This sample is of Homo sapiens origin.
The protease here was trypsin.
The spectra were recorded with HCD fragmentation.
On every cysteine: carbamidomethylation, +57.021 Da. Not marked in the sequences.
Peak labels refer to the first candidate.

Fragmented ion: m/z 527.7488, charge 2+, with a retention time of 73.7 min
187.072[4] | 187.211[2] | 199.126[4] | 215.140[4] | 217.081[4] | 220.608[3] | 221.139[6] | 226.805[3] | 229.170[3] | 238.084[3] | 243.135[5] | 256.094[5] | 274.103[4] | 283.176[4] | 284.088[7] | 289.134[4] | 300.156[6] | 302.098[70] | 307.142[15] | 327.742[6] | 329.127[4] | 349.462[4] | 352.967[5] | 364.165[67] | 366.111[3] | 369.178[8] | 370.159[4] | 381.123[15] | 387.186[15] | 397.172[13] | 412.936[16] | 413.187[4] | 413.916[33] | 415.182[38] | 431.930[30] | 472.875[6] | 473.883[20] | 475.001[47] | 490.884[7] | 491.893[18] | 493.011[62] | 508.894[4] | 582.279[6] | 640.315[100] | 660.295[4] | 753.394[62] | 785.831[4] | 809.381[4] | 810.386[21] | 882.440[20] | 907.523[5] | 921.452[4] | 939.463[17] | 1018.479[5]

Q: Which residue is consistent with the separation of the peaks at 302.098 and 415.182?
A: Between the peaks lies a gap of 113.084, matching leucine or isoleucine (L/I), for which the residue mass is 113.084.

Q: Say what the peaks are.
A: {"y2 +CK": 307.14, "y3 +G": 364.17, "y5 +IY": 640.32, "y6 +L": 753.39, "y7 +E": 882.44, "y8 +G": 939.46, "b3 +N(+0.98)GE": 302.10, "b4 +L": 415.18, "y2-H2O": 289.13, "y8-H2O": 921.45, "b3-H2O": 284.09, "b4-H2O": 397.17, "a3": 274.10, "a4": 387.19, "int(GE)": 187.07, "int(EL-CO)": 215.14, "int(EL)": 243.14, "int(GEL)": 300.16, "int(YGC)": 381.12}

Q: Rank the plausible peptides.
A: N(+0.98)GELIYGCK
Conf.: very strong, 99%

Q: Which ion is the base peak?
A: m/z 640.315 = y5; the last 5 residues (IYGCK), charge 1+.